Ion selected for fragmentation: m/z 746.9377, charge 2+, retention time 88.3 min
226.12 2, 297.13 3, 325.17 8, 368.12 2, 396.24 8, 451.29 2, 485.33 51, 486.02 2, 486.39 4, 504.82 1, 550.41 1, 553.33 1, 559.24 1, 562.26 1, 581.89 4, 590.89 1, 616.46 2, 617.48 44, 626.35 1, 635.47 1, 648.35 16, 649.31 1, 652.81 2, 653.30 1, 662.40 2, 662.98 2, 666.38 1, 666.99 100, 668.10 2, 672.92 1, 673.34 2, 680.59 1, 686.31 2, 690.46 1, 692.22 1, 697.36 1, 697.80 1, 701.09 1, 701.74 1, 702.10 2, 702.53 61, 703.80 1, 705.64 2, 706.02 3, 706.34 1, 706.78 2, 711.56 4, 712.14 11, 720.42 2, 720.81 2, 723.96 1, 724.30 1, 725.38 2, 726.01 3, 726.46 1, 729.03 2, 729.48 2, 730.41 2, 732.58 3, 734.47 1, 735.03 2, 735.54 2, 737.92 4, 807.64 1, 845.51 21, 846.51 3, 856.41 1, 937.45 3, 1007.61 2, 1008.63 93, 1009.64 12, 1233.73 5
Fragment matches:
y6 485.33
y7 +Y 648.35
b5 732.58
b6 +L 845.51
b7 +Y 1008.63
b10 +PGA 1233.73
precursor-H2O^2+ 737.92
y7 M+1 649.31
b6 M+1 846.51
b7 M+1 1009.64
Peptide: (tmtpro)-TGVGLLYPGAVAA (very likely, 85%); else something else (long shot, 15%)
Chemical formula: C63[13C]7H114N14[15N]2O19
Theoretical neutral mass: 1491.8622 Da
Error: -0.9 ppm
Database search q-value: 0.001
Protein match: Phosphodiester glycosidase domain-containing protein (KY5_0768, A0A291Q2S0)
Residues: 87-99
Species: Streptomyces formicae
Termini: one end was not made by the enzyme
Residues whose order the peaks leave open: T1-L5, P8-A10, V11-A13

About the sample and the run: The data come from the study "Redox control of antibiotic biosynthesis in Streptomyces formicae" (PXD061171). The sample analysed here came from Streptomyces formicae. Sample conditions: material: whole-cell biomass; medium: SFM agar; time: 5 days growth. Proteolysis: trypsin. Which instrument and fragmentation? Orbitrap Eclipse and CID. Low-resolution MS/MS; allow 0.5 m/z on fragment masses.